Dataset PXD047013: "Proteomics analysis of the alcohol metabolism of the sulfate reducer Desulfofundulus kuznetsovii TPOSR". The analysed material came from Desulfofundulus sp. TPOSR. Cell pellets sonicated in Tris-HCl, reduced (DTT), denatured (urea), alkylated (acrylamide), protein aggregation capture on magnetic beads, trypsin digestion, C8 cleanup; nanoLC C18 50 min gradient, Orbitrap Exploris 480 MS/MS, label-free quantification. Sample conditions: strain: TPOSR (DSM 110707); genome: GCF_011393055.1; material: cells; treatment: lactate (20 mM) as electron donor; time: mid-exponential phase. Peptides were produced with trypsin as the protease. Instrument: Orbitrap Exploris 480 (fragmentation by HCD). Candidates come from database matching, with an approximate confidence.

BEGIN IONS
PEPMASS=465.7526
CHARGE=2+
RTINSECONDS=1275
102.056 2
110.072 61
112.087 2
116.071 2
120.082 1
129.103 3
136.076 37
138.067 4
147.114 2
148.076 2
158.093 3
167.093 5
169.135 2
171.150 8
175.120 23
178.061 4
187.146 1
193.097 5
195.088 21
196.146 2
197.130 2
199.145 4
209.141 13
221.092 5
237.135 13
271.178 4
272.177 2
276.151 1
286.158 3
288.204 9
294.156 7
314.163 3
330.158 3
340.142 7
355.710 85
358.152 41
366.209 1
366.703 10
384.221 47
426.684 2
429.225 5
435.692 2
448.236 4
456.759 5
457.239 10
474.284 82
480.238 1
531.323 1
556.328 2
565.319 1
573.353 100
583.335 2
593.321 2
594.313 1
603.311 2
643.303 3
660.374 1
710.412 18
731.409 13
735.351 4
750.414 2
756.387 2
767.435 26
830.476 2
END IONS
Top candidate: YGHVWLR (very strong)
Intensity explained: 86%; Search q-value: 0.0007; Observed mass: 929.491 Da; Termini: one end was not made by the enzyme; Stretches of unproven order: none
Annotation: 110.072 = H immonium, 112.087 = R-NH3 immonium, 136.076 = Y immonium, 158.093 = y1-NH3, 167.093 = internal-GH-CO, 175.120 = y1, 193.097 = a2, 195.088 = internal-GH, 209.141 = internal-HV-CO, 221.092 = b2, 237.135 = internal-HV, 271.178 = y2-NH3, 286.158 = internal-VW, 288.204 = y2, 294.156 = internal-GHV, 330.158 = a3, 340.142 = b3-H2O, 355.710 = y5^2+, 358.152 = b3, 384.221 = y6^2+, 457.239 = prec-NH3^2+, 474.284 = y3, 480.238 = internal-GHVW, 556.328 = y4-NH3, 573.353 = y4, 643.303 = b5, 710.412 = y5, 750.414 = y6-NH3, 756.387 = b6, 767.435 = y6